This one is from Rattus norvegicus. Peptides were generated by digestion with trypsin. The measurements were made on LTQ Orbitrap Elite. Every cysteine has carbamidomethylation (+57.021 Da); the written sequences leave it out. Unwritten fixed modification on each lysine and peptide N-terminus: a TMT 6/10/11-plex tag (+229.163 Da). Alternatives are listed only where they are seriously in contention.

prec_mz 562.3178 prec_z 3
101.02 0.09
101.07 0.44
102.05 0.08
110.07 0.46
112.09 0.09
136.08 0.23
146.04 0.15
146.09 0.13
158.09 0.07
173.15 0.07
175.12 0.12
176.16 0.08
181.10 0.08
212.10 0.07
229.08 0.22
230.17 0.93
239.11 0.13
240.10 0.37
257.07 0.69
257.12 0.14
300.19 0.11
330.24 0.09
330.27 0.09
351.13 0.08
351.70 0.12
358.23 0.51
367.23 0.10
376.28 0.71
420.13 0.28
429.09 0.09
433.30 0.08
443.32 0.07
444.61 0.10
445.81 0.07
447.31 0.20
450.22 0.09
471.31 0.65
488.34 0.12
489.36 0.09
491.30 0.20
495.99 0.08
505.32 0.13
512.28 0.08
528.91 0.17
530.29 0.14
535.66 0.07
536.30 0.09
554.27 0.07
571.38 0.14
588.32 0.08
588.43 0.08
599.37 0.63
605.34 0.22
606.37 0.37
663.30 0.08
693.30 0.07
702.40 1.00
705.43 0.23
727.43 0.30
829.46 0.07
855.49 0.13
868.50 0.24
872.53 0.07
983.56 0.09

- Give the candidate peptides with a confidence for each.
  QLQQQQPNDK
Conf.: firm, 99%

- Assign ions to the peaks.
  y1 = 376.28, y2 = 491.30, y3 = 605.34, y4 = 702.40, y4^2 = 351.70, b1 = 358.23, b2 = 471.31, b3 = 599.37, b4 = 727.43, b5 = 855.49, y3-NH3 = 588.32, a1 = 330.24, a2 = 443.32, a3 = 571.38, imm Q = 101.07, whole tag = 230.17

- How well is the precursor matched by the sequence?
  Theoretical m/z = 562.3176, thus error = +0.4 ppm.

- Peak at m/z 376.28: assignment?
  Peak m/z 376.28 -> y1: the last residue (K), charge 1+.

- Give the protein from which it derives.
  Insulin gene enhancer protein ISL-1 (Isl1, P61374), residues 245 to 254.

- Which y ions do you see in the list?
  y1, y2, y3 and y4.